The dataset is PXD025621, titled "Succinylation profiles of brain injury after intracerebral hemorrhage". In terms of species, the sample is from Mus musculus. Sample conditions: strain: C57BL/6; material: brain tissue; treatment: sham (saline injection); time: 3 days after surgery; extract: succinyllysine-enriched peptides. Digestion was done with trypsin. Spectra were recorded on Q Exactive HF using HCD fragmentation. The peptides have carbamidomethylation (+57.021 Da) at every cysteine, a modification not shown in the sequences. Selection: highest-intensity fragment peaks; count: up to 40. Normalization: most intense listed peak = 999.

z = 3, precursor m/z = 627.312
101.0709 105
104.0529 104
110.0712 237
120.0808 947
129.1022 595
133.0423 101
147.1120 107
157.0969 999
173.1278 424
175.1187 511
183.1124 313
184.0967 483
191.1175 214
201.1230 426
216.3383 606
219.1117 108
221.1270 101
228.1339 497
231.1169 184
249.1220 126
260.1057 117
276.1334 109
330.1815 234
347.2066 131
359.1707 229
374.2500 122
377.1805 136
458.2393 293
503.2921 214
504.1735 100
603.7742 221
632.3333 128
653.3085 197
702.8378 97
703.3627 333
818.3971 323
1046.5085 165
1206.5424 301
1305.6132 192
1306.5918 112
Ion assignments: y1 175.1187, y3 374.2500, y4 503.2921, y5 632.3333, y7 818.3971, y8 1046.5085, y9 1206.5424, y9 2+ 603.7742, y10 1305.6132, y10 2+ 653.3085, y11 2+ 702.8378, b2 157.0969, b3 228.1339, b5-H2O 458.2393, a2 129.1022, internal TV-CO 173.1278, internal TV-H2O 183.1124, internal AF-CO 191.1175, internal TV 201.1230, internal AF 219.1117, internal FT-CO 221.1270, internal FT 249.1220, internal VC 260.1057, internal GAF 276.1334, internal GAFT 377.1805, internal CK(+100.02)D 504.1735, immonium F 120.0808, immonium C(cam) 133.0423
Proposed sequence: VGAFTVVCK(+100.02)DAEEAKR
Probability correct: 0.99
Cleavages seen: 11 of 15; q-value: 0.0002; Source protein: Aspartate aminotransferase, mitochondrial (Got2, P05202); Residues: 288-303; Organism: Mus musculus; Residues the ladder does not order: V1-G2, F4-T5, D10-A11, A14-K15